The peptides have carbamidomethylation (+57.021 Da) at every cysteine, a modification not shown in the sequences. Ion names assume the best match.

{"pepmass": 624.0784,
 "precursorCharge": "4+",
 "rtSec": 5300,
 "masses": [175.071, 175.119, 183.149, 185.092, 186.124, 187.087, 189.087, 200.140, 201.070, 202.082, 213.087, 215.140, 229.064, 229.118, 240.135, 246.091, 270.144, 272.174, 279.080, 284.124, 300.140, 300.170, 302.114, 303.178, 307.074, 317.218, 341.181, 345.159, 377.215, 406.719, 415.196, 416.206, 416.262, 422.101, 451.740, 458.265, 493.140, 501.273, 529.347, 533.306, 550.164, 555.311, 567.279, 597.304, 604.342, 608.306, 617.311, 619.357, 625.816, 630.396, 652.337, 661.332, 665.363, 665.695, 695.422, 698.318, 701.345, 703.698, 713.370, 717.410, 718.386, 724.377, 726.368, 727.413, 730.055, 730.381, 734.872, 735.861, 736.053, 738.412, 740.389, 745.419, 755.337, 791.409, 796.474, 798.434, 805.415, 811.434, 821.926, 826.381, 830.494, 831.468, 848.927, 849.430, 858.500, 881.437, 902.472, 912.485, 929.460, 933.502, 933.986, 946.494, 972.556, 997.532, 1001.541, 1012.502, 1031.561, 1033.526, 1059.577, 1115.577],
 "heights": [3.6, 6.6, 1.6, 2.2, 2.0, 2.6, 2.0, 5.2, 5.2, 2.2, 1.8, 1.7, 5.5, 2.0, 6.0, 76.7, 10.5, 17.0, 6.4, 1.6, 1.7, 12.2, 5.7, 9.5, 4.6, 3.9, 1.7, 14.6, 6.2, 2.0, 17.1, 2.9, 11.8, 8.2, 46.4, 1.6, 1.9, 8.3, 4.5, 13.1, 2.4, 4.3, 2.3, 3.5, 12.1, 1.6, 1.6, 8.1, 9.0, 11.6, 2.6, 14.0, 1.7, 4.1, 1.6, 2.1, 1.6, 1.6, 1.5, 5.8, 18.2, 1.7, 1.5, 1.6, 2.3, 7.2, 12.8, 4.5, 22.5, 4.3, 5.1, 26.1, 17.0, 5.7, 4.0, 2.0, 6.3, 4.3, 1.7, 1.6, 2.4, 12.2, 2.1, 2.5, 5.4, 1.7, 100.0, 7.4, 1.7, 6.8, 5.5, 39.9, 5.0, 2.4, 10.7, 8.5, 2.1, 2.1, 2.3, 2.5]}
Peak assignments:
175.071: b_2
270.144: b_3-H2O
317.218: y_3
458.265: y_8-H2O(2+)
597.304: y_10(2+)
617.311: y_11-NH3(2+)
625.816: y_11(2+)
652.337: y_12-H2O(2+)
661.332: y_12(2+)
665.363: y_18(3+)
695.422: y_6
703.698: y_19(3+)
726.368: b_20(3+)
734.872: y_13(2+)
736.053: y_20(3+)
791.409: y_14(2+)
796.474: y_7
798.434: b_8
849.430: b_16(2+)
912.485: b_9
933.502: y_17(2+)
997.532: y_18(2+)
Possible sequences: {"SSLPDKGINIFAGMEHTHLQGIK": "99%"}
Elemental formula: C110H177N31O33S | Calculated mass: 2492.2846 Da | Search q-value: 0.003 | Organism: Nematostella vectensis | Specificity: one end was not made by the enzyme | Order not fixed by the main ion series: G7-I8, M14-H16, H18-Q20, G21-K23

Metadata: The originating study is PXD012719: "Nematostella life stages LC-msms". Sampled organism(s): Nematostella vectensis. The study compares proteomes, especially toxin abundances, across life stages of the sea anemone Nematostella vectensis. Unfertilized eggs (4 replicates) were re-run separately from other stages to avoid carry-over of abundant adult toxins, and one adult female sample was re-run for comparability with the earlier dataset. The sample was digested using trypsin. MS/MS on Q Exactive, fragmentation by HCD.